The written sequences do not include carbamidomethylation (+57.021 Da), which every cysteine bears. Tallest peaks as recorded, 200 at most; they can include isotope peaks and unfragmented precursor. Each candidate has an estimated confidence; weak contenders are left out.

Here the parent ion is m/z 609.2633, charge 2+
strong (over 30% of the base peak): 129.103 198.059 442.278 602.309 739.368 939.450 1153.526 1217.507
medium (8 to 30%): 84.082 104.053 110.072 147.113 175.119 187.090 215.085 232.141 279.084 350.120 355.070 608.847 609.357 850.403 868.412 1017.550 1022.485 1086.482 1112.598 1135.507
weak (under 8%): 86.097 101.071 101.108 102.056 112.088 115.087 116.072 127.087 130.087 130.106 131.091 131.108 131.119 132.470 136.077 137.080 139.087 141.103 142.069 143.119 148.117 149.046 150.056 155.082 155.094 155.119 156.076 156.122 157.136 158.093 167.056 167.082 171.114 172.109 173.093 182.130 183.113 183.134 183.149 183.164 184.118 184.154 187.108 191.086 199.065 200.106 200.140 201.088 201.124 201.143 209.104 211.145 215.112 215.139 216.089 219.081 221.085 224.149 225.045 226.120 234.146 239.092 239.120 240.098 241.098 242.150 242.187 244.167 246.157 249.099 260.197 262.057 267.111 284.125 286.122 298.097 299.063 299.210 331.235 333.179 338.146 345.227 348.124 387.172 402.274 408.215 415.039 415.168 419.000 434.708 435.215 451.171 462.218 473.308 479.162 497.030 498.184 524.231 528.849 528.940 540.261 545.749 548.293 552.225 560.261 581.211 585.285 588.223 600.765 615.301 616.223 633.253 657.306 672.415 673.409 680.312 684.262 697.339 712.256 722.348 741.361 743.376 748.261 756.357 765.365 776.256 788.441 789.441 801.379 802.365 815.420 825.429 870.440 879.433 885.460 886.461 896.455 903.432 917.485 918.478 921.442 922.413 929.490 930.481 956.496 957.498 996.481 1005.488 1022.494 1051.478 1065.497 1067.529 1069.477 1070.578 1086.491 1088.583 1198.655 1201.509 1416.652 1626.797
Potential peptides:
1. MM[+15.9949]AEHCPLGR | 90%
2. M[+15.9949]MAEHCPLGR | 5%
These differ only in where the modification sits.
Mods: oxidation on M2
Chemical formula: C48H80N16O15S3
Calculated monoisotopic mass: 1216.5151 Da
Precursor mass error: -2.5 ppm
Intensity explained: 42%
Bonds covered: 9 of 9
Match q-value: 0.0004
Precursor neutral mass: 1216.512 Da
Fragment ions for the first candidate: 739.37 is y6 | 939.45 is y8 | 442.28 is y4 | 602.31 is y5 | 1022.49 is y9-CH4SO | 1086.48 is y9 | 868.41 is y7 | 279.08 is b2 | 215.09 is b2-CH4SO | 110.07 is immonium H | 175.12 is y1 | 104.05 is immonium M | 350.12 is b3 | 232.14 is y2 | 850.40 is y7-H2O | 286.12 is b3-CH4SO | 712.26 is b6-CH4SO | 86.10 is immonium L/I | 552.23 is b5-CH4SO | 776.26 is b6 | 434.71 is y7(2+) | 479.16 is b4 | 338.15 is int AEH | 922.41 is y8-NH3 | 415.17 is b4-CH4SO | 616.22 is b5 | 585.29 is y5-NH3 | 451.17 is a4 | 348.12 is int M[+15.9949]AE | 102.06 is immonium E | 158.09 is y1-NH3 | 345.23 is y3 | 215.11 is y2-NH3 | 722.35 is y6-NH3 | 921.44 is y8-H2O | 112.09 is immonium R-NH3 | 748.26 is a6 | 216.09 is b2-CH4SO 13C

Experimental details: The sample was taken from Sordaria macrospora. Recorded for this sample: material: mycelium; medium: Sordaria Westergaard's medium with 50 nM biotin and 40 mg/L arginine; time: 4 days growth; treatment: biotin boost 10 µM, 30 min; extract: biotin affinity purification (Strep-Tactin). Peptides were produced with trypsin as the protease. Acquisition was done on Q Exactive HF. Fragments with a clear isotope pattern were recalculated as singly charged ions.